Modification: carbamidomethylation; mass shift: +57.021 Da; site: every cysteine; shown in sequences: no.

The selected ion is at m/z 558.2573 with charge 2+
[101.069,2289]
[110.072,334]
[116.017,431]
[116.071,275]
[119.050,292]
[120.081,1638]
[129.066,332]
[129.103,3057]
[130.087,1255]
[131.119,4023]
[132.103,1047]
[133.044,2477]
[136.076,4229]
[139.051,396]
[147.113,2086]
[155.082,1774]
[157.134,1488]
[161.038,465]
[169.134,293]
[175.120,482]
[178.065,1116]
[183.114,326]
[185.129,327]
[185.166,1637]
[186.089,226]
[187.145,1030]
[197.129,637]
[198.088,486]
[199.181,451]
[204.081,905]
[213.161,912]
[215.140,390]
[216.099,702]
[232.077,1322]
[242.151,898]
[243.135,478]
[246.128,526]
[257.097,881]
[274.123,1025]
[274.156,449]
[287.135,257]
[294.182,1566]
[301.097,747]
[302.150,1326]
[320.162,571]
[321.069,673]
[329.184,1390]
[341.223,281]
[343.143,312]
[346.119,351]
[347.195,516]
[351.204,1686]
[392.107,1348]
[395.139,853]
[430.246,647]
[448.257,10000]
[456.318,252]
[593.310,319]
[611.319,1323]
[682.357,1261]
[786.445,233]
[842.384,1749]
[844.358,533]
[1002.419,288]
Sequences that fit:
  LCCAYPGFK | 0.99
Mods: only the fixed ones | Formula: C50H74N12O13S2 | Precursor mass error: +5.4 ppm | Bond coverage: 8 of 8
Peak identities:
ion	m/z
imm(F)	120.081
y1-H2O	129.103
y1-NH3	130.087
imm(C(cam))	133.044
imm(Y)	136.076
y1	147.113
a2	246.128
b2	274.123
y2	294.182
int PGF	302.150
y3	351.204
int CCA	392.107
int CAY	395.139
y4-H2O	430.246
y4	448.257
y5	611.319
y6	682.357
y7	842.384
y8	1002.419

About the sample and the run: The sample: organism: Treponema sp. T19; material: cell pellet. Proteins were subjected to digestion with trypsin. Data were collected on Q Exactive.